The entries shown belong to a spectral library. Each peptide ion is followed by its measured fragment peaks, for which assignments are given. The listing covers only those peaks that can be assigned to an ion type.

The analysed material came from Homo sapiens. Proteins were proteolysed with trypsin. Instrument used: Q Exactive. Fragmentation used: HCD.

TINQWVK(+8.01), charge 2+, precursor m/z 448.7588
101.0716   10 = Q immonium / 137.1166   4 = y1-H2O+ / 155.1274   10 = y1+ / 159.0921   6 = W immonium /
187.1446   100 = a2+ / 197.1289   3 = b2-H2O+ / 215.1395   8 = b2+ / 243.1094   22 = internal NQ /
254.1959   4 = y2+ / 258.1602   2 = internal WV-CO / 286.1561   1 = internal WV / 356.1946   1 = internal INQ /
429.1895   18 = internal NQW / 440.2751   11 = y3+ / 528.2568   3 = internal NQWV / 550.3241   1 = y4-H2O+ /
551.3106   2 = y4-NH3+ / 568.3373   3 = y4+ / 665.3491   6 = y5-NH3+ / 682.3776   37 = y5+ /
795.4619   3 = y6+
Estimated probability: 0.99

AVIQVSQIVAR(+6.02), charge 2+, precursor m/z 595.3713
101.0718   10 = Q immonium / 143.1181   48 = a2+ / 171.1131   55 = b2+ / 181.1394   12 = y1+ /
213.1609   5 = internal VI / 216.0981   6 = internal SQ / 242.1507   56 = internal IQ / 252.1774   12 = y2+ /
284.1978   14 = b3+ / 329.1841   6 = internal SQI / 341.2196   6 = internal VIQ / 351.2441   11 = y3+ /
412.2570   8 = b4+ / 444.7728   20 = y8-H2O++ / 464.3286   12 = y4+ / 592.3864   12 = y5+ /
679.4203   98 = y6+ / 778.4892   100 = y7+ / 889.5287   21 = y8-NH3+ / 906.5486   80 = y8+ /
1019.6287   25 = y9+
Estimated probability: 0.99

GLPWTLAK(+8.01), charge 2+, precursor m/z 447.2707
137.1168   19 = y1-H2O+ / 143.1182   100 = a2+ / 155.1270   21 = y1+ / 159.0923   6 = W immonium /
171.1132   15 = b2+ / 215.1386   5 = internal TL / 226.1646   19 = y2+ / 256.1459   18 = internal PW-CO /
284.1397   19 = internal PW / 288.1334   3 = internal WT / 339.2481   9 = y3+ / 353.2146   4 = y6-H2O++ /
362.2180   92 = y6++ / 367.1765   10 = internal PWT-H2O / 385.1882   18 = internal PWT / 440.2965   35 = y4+ /
472.2535   4 = internal WTLA / 498.2715   8 = internal LPWT / 569.3080   3 = internal PWTLA / 626.3768   35 = y5+ /
705.4151   3 = y6-H2O+ / 723.4285   47 = y6+
Estimated probability: 0.99

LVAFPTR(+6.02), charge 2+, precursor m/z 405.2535
120.0814   26 = F immonium / 181.1394   12 = y1+ / 185.1656   57 = a2+ / 213.1608   25 = b2+ /
284.1965   8 = b3+ / 362.2134   19 = y3-NH3+ / 379.2408   21 = y3+ / 526.3067   18 = y4+ /
597.3459   100 = y5+ / 696.4125   14 = y6+
Estimated probability: 0.99